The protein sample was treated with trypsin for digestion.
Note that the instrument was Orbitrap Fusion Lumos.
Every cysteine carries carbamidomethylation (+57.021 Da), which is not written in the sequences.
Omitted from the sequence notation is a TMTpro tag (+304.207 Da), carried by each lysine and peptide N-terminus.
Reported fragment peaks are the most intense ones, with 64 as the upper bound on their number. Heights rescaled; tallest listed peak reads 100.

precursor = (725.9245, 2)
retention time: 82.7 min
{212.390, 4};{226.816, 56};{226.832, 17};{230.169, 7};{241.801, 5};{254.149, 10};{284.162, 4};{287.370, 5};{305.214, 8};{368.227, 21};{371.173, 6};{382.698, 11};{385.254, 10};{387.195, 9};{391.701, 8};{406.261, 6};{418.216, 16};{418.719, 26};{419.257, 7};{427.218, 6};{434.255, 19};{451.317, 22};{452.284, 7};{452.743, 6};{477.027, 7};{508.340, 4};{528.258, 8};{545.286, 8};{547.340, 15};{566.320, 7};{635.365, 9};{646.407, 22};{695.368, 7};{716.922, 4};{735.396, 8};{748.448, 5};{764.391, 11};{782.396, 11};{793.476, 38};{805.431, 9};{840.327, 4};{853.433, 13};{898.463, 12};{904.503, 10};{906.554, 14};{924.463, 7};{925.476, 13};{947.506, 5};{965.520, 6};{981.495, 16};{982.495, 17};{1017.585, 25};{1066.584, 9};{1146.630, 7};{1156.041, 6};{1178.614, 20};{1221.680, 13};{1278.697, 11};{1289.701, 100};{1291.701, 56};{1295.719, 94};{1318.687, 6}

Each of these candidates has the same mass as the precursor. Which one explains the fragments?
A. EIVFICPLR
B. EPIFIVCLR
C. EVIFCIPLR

(A)

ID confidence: 0.99
Annotated peaks:
* 305.21 = whole tag
* 368.23 = y3-17
* 371.17 = internal ICP
* 385.25 = y3
* 406.26 = a1
* 434.26 = b1
* 528.26 = y4-17
* 545.29 = y4
* 547.34 = b2
* 646.41 = b3
* 716.92 = precursor-18^2
* 793.48 = b4
* 805.43 = y6
* 904.50 = y7
* 906.55 = b5
* 1017.59 = y8
* 1066.58 = b6